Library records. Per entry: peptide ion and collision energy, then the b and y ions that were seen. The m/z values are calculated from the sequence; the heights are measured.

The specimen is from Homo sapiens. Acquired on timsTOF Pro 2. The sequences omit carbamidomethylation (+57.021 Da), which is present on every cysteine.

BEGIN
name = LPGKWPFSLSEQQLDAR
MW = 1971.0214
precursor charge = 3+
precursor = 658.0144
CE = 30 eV
m/z          intensité    attribution
======================================
361.183      80           y3
396.261      24           b4
413.734      41           b7^2
457.250      79           b8^2
473.733      10           y8^2
474.267      65           y4
513.792      23           b9^2
530.275      42           y9^2
557.308      74           b10^2
582.340      9            b5
602.326      26           y5
679.393      22           b6
685.859      48           b12^2
730.384      36           y6
749.888      21           b13^2
788.891      26           y13^2
859.427      49           y7
881.450      74           y15^2
913.493      36           b8
929.976      100          y16^2
946.459      20           y8
1059.543     23           y9
1113.609     10           b10
1146.575     36           y10
1293.643     20           y11
1390.696     38           y12
END

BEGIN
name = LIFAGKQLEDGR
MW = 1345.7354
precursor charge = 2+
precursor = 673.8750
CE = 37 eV
m/z          intensité    attribution
======================================
347.167      63           y3
374.244      49           b3
589.294      100          y5
717.353      56           y6
845.448      34           y7
902.469      14           y8
973.506      29           y9
1115.609     15           b10
1120.575     51           y10
END

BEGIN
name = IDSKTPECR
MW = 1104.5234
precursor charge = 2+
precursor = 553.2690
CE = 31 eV
m/z          intensité    attribution
======================================
335.150      29           y2
545.293      8            b5
561.245      100          y4
662.293      30           y5
771.388      5            b7
790.388      5            y6
877.420      22           y7
931.419      21           b8
992.447      18           y8
END

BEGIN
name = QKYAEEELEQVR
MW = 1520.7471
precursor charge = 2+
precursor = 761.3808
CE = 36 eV
m/z          intensité    attribution
======================================
402.246      87           y3
420.224      77           b3
531.289      55           y4
644.373      100          y5
773.415      16           y6
902.458      34           y7
1031.500     45           y8
1102.537     85           y9
1265.601     40           y10
END

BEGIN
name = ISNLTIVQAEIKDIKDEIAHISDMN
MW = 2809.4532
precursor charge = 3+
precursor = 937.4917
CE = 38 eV
m/z          intensité    attribution
======================================
315.166      35           b3
428.250      59           b4
466.160      17           y4
529.298      10           b5
579.244      18           y5
636.798      36           y11^2
642.382      8            b6
871.443      100          y15^2
900.424      41           y8
940.546      21           b9
1035.512     33           y18^2
1085.046     9            y19^2
1116.615     10           b20^2
1141.589     21           y20^2
1144.494     21           y10
1173.157     17           b21^2
1192.112     20           y21^2
1248.654     58           y22^2
1274.187     21           b23^2
1305.676     20           y23^2
1339.707     54           b24^2
1425.795     25           b13
1538.879     20           b14
END

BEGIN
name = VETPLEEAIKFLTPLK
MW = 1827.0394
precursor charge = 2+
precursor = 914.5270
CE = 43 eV
m/z          intensité    attribution
======================================
330.166      100          b3
357.250      85           y3
458.297      85           y4
540.303      65           b5
571.381      48           y5
669.345      69           b6
718.450      37           y6
846.545      40           y7
869.425      77           b8
959.629      78           y8
982.509      72           b9
1030.666     32           y9
1159.708     37           y10
1257.672     48           b11
1288.751     57           y11
1370.757     17           b12
1401.835     17           y12
1471.804     77           b13
1498.888     15           y13
1599.936     68           y14
END

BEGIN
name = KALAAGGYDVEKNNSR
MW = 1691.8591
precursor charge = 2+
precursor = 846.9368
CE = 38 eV
m/z          intensité    attribution
======================================
313.223      11           b3
376.194      12           y3
384.261      10           b4
455.298      9            b5
490.237      2            y4
512.319      9            b6
618.332      16           y5
732.404      10           b8
747.374      13           y6
846.443      9            y7
847.431      100          b9
946.499      11           b10
961.470      11           y8
1075.542     5            b11
1124.533     9            y9
1181.555     7            y10
1203.637     7            b12
1238.576     10           y11
1309.613     18           y12
1380.650     9            y13
1493.734     7            y14
1518.755     2            b15
1564.771     4            y15
END

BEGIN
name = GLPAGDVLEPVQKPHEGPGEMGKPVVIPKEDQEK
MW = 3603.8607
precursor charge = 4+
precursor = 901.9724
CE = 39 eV
m/z          intensité    attribution
======================================
268.166      39           b3
339.203      55           b4
404.214      15           y3
493.761      72           y8^2
511.251      29           b6
610.320      83           b7
641.356      41           y11^2
648.284      17           y5
705.404      13           y12^2
723.404      13           b8
776.378      53           y6
799.435      29           y14^2
852.446      59           b9
863.956      13           y15^2
873.431      41           y7
911.478      32           b18^2
986.515      29           y8
1085.584     67           y9
1098.541     29           b22^2
1151.081     100          y21^2
1162.589     17           b23^2
1281.705     28           y11
END

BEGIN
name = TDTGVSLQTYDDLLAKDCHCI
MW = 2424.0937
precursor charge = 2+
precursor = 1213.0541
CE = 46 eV
m/z          intensité    attribution
======================================
474.219      55           b5
589.222      47           y4
704.249      21           y5
903.381      47           y7
1016.465     83           y8
1066.505     68           b10
1244.576     100          y10
END

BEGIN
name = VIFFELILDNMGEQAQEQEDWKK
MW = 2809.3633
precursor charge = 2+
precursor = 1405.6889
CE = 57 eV
m/z          intensité    attribution
======================================
461.287      92           y3
576.314      51           y4
636.339      53           b5
705.357      49           y5
749.423      57           b6
833.415      43           y6
862.507      85           b7
975.591      21           b8
1090.516     60           y8
1090.618     100          b9
1161.553     53           y9
1204.661     21           b10
1335.702     45           b11
END

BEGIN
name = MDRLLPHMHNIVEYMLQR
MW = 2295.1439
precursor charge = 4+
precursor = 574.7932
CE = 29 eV
m/z          intensité    attribution
======================================
416.262      52           y3
547.302      20           y4
623.303      100          b10^2
679.845      61           b11^2
710.365      99           y5
729.379      14           b12^2
793.900      83           b13^2
839.408      35           y6
938.476      31           y7
END

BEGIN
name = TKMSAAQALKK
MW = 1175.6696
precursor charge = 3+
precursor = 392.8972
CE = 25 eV
m/z          intensité    attribution
======================================
361.190      15           b3
365.235      46           y7^2
388.292      85           y3
448.222      76           b4
459.329      31           y4
519.260      43           b5
587.388      63           y5
658.425      35           y6
718.355      35           b7
729.462      100          y7
816.494      49           y8
END

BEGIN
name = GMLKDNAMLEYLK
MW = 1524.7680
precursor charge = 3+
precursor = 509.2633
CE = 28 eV
m/z          intensité    attribution
======================================
260.197      15           y2
302.153      7            b3
333.197      32           y5^2
423.260      7            y3
545.275      42           b5
552.303      39           y4
612.818      33           y10^2
659.318      7            b6
665.387      73           y5
730.355      100          b7
796.427      17           y6
861.396      8            b8
867.464      8            y7
981.507      15           y8
1096.534     7            y9
END

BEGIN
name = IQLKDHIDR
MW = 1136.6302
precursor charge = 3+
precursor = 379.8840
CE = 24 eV
m/z          intensité    attribution
======================================
175.119      26           y1
368.211      39           b6^2
392.209      27           y6^2
403.230      16           y3
448.751      38           y7^2
512.780      23           y8^2
540.289      100          y4
655.316      44           y5
783.411      21           y6
896.495      44           y7
END